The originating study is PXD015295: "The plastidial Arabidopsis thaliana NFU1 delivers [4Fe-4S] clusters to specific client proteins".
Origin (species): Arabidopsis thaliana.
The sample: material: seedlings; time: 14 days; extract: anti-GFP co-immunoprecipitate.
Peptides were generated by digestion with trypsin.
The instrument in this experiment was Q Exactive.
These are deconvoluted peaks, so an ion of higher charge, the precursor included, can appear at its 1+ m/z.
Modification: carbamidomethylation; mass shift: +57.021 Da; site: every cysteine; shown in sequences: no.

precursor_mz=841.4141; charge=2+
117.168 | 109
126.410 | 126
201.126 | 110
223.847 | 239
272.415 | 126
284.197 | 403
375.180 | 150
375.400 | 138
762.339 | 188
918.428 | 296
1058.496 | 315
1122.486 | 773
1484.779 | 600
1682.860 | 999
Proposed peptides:
- GLLYLGM[Oxidation]GVSGGEEGAR (90%)
PTMs: oxidation on M7
Elemental formula: C71H116N20O25S
Calculated monoisotopic mass: 1680.8141 Da
Precursor error: -0.3 ppm
Matched intensity: 36%
Cleavages seen: 4 of 16
Precursor neutral mass: 1680.814 Da
Residues whose order the peaks leave open: G1-L3, Y4-L5, G6-M7, G8-V9, S10-R17
Peaks accounted for:
284.197 b(3)
762.339 y(8)
918.428 y(10)
1122.486 y(12)